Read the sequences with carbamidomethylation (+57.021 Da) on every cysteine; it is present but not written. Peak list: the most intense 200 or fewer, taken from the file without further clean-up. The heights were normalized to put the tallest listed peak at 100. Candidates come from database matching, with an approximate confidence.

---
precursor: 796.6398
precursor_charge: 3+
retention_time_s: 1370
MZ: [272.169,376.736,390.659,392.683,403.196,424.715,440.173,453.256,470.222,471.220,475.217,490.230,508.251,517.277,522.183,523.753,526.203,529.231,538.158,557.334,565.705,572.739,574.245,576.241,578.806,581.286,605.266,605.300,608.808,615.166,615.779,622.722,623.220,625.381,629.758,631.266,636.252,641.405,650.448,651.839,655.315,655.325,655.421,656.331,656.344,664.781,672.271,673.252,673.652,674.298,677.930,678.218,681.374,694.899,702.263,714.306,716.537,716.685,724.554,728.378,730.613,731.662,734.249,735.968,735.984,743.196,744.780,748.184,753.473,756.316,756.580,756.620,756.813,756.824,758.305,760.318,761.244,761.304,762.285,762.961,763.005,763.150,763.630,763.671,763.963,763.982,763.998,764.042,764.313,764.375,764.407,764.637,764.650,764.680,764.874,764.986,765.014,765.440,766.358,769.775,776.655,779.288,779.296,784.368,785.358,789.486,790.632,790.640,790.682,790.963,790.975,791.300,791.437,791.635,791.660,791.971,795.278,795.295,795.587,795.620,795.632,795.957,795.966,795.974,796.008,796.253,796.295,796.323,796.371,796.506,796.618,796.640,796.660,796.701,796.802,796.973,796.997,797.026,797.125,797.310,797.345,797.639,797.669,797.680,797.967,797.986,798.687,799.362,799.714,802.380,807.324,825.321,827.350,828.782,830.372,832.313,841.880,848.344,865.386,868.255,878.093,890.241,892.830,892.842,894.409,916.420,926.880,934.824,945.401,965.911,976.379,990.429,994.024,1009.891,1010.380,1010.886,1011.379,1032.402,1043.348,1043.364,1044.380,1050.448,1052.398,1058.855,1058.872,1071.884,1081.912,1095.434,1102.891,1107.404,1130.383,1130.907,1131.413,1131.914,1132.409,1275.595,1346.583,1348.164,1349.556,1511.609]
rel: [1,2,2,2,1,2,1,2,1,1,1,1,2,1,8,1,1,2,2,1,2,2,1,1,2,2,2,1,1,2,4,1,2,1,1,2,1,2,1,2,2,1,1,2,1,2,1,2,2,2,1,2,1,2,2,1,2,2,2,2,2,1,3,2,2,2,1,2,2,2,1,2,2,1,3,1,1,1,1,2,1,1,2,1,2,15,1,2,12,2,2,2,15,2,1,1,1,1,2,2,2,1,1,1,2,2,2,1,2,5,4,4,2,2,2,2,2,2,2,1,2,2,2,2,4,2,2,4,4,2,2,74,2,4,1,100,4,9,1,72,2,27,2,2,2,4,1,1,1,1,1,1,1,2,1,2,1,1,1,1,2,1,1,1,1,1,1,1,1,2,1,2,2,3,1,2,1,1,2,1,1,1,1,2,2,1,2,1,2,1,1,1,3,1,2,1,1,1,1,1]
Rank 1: no reliable match
Precursor neutral mass: 2386.898 Da

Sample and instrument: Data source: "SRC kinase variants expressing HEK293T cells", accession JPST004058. Sample from Homo sapiens. Conditions of this sample: strain: HEK293T; material: cell lysate; extract: TiO2 phosphopeptide enrichment; genotype: GFP only (control). The protease used was trypsin.